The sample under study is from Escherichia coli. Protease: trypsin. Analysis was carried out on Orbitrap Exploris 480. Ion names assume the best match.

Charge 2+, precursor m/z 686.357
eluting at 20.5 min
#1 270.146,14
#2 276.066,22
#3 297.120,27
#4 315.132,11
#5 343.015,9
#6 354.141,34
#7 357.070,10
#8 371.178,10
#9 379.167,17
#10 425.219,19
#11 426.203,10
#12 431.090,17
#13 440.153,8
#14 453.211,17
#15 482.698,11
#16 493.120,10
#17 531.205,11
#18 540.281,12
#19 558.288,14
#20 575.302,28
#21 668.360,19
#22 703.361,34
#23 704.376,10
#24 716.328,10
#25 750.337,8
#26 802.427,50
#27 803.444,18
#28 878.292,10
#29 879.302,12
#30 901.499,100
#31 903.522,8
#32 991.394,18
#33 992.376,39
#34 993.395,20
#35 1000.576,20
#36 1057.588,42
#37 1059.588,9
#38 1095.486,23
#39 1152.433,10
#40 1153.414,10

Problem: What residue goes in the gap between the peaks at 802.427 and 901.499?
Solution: That is a gap of 99.072, so it matches valine (V) (residue mass 99.068).

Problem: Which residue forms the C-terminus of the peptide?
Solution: Lysine, i.e. K.

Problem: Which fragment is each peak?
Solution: 575.302 = y5; 703.361 = y6; 802.427 = y7; 901.499 = y8; 1000.576 = y9; 1057.588 = y10; 315.132 = b3; 297.120 = b3-H2O; 354.141 = b4-H2O; 453.211 = b5-H2O

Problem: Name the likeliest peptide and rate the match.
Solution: EGQGVVVQGELEK (99%)

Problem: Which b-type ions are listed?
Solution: b3.